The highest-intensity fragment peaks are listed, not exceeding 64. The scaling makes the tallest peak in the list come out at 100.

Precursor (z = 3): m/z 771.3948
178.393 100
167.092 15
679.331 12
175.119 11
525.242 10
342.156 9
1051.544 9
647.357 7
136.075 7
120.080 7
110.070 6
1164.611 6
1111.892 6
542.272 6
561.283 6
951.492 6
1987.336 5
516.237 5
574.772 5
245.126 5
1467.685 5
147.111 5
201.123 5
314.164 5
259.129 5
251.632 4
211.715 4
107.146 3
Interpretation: (+57.02)-HFSIHPDTGVITTTTPFLDR [speculative, 30%]; or H(+57.02)FSIHPDTGVITTTTPFLDR [speculative, 10%]
The peaks do not settle the modification site.
Peak annotations (best match): 110.070: imm H | 120.080: imm F | 167.092: a1+ | 175.119: y1+ | 201.123: internal SI | 314.164: a2+ | 342.156: b2+ | 516.237: b9-H2O++ | 525.242: b9++ | 542.272: b4+ | 574.772: b10++ | 647.357: y5+ | 679.331: b5+ | 1051.544: y9+

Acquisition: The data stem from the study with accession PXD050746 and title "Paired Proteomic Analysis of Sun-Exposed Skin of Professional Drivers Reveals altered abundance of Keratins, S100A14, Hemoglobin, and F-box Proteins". In terms of species, the sample is from Homo sapiens. Sample conditions: material: facial skin (microdermabrasion sample). Proteins were proteolysed with trypsin. Fragmentation: HCD; instrument: Orbitrap Fusion Lumos.